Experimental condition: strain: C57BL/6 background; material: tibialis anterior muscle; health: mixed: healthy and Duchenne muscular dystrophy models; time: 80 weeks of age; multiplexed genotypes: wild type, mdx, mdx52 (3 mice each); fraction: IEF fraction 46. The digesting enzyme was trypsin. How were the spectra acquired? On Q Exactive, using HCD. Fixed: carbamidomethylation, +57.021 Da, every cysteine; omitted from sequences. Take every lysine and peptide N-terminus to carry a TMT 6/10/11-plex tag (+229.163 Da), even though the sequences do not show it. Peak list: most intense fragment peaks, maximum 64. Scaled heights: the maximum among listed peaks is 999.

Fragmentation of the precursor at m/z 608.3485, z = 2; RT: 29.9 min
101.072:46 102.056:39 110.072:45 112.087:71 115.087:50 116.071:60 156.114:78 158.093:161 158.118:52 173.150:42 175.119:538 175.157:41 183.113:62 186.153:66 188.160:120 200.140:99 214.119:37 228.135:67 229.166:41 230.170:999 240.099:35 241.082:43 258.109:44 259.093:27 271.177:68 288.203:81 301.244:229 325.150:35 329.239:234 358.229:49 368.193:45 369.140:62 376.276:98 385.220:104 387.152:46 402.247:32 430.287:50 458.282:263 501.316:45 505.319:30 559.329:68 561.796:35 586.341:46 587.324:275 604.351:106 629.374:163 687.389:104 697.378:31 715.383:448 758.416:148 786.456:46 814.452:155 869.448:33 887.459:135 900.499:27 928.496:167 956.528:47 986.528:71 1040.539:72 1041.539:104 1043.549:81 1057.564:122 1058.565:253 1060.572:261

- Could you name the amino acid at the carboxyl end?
  The residue is arginine (R).

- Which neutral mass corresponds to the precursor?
  The m/z less the proton mass (1.00728), all multiplied by 2, is 1214.682 Da.

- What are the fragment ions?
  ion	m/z
y1+ +R	175.119
y2+ +L	288.203
y3+ +N	402.247
y4+ +V	501.316
y5+ +Q	629.374
y6+ +E	758.416
y7+ +E	887.459
b1+ +V	329.239
b2+ +E	458.282
b3+ +E	587.324
b4+ +Q	715.383
b5+ +V	814.452
b6+ +N	928.496
y1-NH3+	158.093
y2-NH3+	271.177
y3-NH3+	385.220
y7-H2O+	869.448
b4-H2O+	697.378
a1+	301.244
a2+	430.287
a3+	559.329
a4+	687.389
a5+	786.456
a6+	900.499
internal QV-CO	200.140
internal VN	214.119
internal QV	228.135
internal EQ-H2O	240.099
internal EE-H2O	241.082
internal EQ	258.109
internal EE	259.093
internal EEQ-H2O	369.140
internal EEQ	387.152
Q immonium	101.072
E immonium	102.056
R-NH3 immonium	112.087
whole tag	230.170

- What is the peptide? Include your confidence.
  * VEEQVNLR (99%)

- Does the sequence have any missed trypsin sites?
  There are none.

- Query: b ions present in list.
  b1, b2, b3, b4, b5 and b6.

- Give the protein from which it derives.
  Spectrin beta chain, erythrocytic (Sptb, P15508), residues 1416 to 1423.